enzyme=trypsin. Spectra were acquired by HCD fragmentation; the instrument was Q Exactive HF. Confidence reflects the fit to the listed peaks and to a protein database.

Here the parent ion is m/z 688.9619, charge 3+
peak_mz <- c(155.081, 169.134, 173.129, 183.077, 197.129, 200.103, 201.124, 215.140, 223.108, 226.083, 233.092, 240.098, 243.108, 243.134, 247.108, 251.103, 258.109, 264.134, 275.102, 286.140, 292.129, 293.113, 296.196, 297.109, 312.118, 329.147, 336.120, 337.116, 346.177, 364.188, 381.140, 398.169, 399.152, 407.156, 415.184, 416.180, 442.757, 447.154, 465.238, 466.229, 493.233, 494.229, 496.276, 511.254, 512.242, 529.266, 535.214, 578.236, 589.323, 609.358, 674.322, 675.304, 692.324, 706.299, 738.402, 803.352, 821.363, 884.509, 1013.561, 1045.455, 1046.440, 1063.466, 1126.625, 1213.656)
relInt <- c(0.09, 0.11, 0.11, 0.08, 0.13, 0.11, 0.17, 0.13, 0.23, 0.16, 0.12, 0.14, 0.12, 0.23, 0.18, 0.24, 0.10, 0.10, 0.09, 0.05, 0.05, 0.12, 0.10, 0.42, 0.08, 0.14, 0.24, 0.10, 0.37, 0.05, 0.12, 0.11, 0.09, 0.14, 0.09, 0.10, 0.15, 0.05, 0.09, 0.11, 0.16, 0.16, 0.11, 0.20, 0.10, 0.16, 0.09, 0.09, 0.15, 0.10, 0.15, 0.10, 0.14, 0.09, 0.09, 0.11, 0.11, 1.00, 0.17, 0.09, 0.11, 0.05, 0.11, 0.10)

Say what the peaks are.
m/z 297.109: y2 +YD
m/z 200.103: b2 +QA
m/z 329.147: b3 +E
m/z 416.180: b4 +S
m/z 529.266: b5 +L
m/z 692.324: b6 +Y
m/z 821.363: b7 +E
m/z 1063.466: b9 +NQ
m/z 407.156: y3-H2O
m/z 183.077: b2-NH3
m/z 312.118: b3-NH3
m/z 398.169: b4-H2O
m/z 399.152: b4-NH3
m/z 511.254: b5-H2O
m/z 512.242: b5-NH3
m/z 674.322: b6-H2O
m/z 675.304: b6-NH3
m/z 803.352: b7-H2O
m/z 1045.455: b9-H2O
m/z 1046.440: b9-NH3
m/z 286.140: int. GDL
m/z 336.120: int. YGD
m/z 346.177: int. SLY-H2O
m/z 364.188: int. SLY
m/z 415.184: int. GDLE
m/z 493.233: int. ESLY
m/z 535.214: int. YENQ

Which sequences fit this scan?
QAESLYENQYGDLEQYD [confident]

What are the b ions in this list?
b2, b3, b4, b5, b6, b7 and b9.

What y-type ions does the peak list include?
y2.